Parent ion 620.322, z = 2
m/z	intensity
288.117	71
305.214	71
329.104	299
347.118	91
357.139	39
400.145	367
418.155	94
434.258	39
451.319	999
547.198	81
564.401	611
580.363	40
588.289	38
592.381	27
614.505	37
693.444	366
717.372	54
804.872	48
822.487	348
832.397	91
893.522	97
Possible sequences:
* GDSSAEELK(tmtpro) (confidence 0.99)
Mods: a TMTpro tag on K9 | Calculated mass: 1238.6315 Da | Share of listed intensity explained: 89% | Protein's organism: Homo sapiens | Neutral mass: 1238.629 Da | Order not fixed by the main ion series: G1-S4
Ion assignments:
288.12  internal-SAE
305.21  whole tag
329.10  b4-H2O+
347.12  b4+
400.15  b5-H2O+
418.16  b5+
451.32  y1+
547.20  b6+
564.40  y2+
693.44  y3+
822.49  y4+
893.52  y5+

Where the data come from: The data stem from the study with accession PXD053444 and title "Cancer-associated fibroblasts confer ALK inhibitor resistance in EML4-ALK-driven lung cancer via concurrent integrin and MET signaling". The origin of the sample is Homo sapiens. Sample conditions: run type: fraction series; extract: whole proteome (no phospho-enrichment); tmt channels: vehicle (DMSO) or ALK inhibitor (AL1), monoculture or coculture with fibroblasts, 4 replicates each; fraction: 19. The digest was prepared with trypsin. Source instrument: Q Exactive.